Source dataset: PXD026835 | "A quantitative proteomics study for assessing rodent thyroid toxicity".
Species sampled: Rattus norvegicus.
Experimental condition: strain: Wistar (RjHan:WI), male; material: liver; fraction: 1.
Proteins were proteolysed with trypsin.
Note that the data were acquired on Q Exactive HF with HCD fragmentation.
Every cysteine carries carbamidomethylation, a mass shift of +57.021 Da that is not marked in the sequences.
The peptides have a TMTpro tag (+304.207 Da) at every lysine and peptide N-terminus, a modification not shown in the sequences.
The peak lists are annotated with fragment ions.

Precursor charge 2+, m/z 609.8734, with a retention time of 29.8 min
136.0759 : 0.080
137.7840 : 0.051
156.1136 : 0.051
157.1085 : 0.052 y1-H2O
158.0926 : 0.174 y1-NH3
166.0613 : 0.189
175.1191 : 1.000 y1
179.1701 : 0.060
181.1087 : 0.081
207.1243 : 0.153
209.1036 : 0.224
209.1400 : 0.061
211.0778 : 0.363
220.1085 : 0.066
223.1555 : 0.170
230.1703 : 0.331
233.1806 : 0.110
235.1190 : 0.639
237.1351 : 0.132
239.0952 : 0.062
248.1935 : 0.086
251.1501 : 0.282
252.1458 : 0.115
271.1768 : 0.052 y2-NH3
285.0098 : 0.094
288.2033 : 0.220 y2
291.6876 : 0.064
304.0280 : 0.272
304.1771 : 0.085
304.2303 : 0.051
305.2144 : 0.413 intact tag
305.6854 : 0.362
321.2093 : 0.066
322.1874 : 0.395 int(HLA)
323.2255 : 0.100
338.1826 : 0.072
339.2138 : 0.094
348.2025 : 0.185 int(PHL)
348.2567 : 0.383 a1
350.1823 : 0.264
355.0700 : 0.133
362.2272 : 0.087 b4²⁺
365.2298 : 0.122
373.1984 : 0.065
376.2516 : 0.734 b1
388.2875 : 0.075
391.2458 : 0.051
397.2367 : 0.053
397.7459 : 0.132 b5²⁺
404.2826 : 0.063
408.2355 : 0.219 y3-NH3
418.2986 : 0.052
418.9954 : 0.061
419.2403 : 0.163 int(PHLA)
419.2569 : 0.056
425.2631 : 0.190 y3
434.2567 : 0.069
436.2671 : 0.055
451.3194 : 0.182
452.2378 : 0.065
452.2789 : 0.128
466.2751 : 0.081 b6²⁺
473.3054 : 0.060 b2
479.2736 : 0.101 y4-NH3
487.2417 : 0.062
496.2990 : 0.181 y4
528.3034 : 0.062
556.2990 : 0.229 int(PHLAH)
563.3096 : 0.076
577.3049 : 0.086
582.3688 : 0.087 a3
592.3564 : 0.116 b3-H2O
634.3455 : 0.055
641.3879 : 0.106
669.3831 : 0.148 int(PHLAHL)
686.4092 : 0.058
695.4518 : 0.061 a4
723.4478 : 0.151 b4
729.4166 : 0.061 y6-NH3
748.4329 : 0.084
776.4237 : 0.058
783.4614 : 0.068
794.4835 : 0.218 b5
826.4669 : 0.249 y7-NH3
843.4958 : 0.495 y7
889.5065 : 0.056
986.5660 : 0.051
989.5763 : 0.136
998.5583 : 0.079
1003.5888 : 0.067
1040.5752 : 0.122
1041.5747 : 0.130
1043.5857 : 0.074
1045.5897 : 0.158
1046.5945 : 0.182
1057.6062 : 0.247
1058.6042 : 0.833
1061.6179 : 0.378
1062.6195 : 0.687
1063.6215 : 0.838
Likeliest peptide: APHLAHLR
How sure: almost certain
Calculated mass: 1217.7318 Da
Mass error: +0.4 ppm
Backbone bonds with an ion: 6 of 7
Residues the ladder does not order: H3-L4